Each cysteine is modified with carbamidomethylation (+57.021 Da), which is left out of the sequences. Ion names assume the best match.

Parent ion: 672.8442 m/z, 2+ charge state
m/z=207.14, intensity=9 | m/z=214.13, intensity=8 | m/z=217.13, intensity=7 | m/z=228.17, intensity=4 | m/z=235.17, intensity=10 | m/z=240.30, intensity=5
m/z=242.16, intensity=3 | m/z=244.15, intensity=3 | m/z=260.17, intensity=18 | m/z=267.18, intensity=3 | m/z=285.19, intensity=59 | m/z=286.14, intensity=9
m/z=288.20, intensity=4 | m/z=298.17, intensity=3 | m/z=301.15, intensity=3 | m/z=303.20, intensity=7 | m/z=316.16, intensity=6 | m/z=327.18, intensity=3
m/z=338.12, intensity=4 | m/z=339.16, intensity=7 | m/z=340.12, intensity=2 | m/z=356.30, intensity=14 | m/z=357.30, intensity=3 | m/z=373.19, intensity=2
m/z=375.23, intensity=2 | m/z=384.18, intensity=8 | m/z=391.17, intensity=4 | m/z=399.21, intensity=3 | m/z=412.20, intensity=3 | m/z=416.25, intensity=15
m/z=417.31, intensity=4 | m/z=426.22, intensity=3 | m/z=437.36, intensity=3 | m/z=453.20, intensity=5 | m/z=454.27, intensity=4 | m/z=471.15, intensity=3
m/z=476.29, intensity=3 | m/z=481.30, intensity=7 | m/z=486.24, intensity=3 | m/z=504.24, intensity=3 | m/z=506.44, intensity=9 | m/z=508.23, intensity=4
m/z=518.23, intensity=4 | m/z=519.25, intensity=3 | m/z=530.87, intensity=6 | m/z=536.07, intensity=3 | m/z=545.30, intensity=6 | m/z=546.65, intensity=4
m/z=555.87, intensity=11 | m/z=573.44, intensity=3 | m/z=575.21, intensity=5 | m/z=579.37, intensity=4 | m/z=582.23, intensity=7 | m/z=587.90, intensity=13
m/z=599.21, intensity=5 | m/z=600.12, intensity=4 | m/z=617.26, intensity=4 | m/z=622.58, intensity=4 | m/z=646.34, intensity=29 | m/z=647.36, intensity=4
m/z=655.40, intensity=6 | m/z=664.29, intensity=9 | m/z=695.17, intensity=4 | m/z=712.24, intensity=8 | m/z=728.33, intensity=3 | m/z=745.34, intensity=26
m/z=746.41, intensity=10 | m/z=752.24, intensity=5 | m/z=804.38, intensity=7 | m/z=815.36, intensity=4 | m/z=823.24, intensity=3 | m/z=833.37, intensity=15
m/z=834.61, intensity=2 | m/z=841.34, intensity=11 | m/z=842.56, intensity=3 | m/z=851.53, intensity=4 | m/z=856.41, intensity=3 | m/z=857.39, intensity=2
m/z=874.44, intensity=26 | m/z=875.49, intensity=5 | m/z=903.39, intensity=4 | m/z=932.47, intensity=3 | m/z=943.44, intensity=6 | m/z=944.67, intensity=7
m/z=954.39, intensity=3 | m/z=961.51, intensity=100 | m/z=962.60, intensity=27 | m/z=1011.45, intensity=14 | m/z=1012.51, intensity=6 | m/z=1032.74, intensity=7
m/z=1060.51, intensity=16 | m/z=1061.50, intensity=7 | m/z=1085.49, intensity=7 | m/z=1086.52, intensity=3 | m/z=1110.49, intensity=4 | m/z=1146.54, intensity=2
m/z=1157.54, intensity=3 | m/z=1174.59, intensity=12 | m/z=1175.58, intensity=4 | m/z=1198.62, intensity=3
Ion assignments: 207.14 -> a2 | 217.13 -> b2-H2O | 235.17 -> b2 | 242.16 -> y2-H2O | 260.17 -> y2 | 316.16 -> b3-H2O | 373.19 -> b4-H2O | 375.23 -> y3 | 391.17 -> b4 | 476.29 -> a5 | 506.44 -> y9^2 | 555.87 -> y10^2 | 575.21 -> y5 | 712.24 -> y6 | 752.24 -> b7-H2O | 841.34 -> y7 or b8 | 954.39 -> y8 | 1011.45 -> y9 | 1012.51 -> y9 M+1 | 1085.49 -> b10 | 1086.52 -> b10 M+1 | 1110.49 -> y10 | 1198.62 -> b11
Top candidate: FSVGIEHAEDLK, probability 0.99
Modified residues: none; Chemical formula: C60H93N15O20; Calculated monoisotopic mass: 1343.6721 Da; Matched intensity: 19%; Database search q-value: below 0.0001; Protein: Cystathionine gamma-synthase/O-acetylhomoserine (thiol)-lyase (metI, O31631); Position in protein: 344-355

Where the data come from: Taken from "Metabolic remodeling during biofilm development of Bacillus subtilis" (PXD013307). The sample analysed here came from Bacillus subtilis subsp. subtilis NCIB 3610 = ATCC 6051 = DSM 10. Peptides were generated by digestion with trypsin. The method of fragmentation was HCD. Fragment masses are of low resolution, good to about 0.5 m/z.